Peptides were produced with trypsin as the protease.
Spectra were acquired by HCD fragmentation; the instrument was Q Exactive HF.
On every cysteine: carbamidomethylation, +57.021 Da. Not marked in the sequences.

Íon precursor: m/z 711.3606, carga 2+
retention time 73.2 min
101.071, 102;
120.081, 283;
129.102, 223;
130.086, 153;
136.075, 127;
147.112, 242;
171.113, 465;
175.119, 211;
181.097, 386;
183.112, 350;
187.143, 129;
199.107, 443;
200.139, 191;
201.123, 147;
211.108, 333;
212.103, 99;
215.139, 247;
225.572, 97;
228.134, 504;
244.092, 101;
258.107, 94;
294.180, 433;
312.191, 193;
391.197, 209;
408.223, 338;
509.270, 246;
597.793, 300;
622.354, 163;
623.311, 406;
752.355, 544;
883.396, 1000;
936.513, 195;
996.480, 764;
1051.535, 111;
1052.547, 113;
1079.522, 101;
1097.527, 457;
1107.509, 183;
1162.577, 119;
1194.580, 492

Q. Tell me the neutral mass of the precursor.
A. 1420.707 Da, where the mass equals 2 times (m/z − 1.00728).

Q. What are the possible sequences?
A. {"LNPTLMESQNFK": "confident"}

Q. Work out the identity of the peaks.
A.
101.071: imm(Q)
120.081: imm(F)
129.102: y_1-H2O
130.086: y_1-NH3
147.112: y_1
171.113: internal PT-CO
181.097: internal PT-H2O
187.143: internal TL-CO
199.107: internal PT
200.139: a_2
211.108: b_2-NH3
212.103: internal NP
215.139: internal TL
228.134: b_2
294.180: y_2
312.191: internal PTL
391.197: y_3-NH3
408.223: y_3
597.793: y_10++
623.311: y_5
752.355: y_6
883.396: y_7
996.480: y_8
1079.522: y_9-H2O
1097.527: y_9
1194.580: y_10

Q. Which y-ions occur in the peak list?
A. y1, y2, y3, y5, y6, y7, y8, y9 and y10.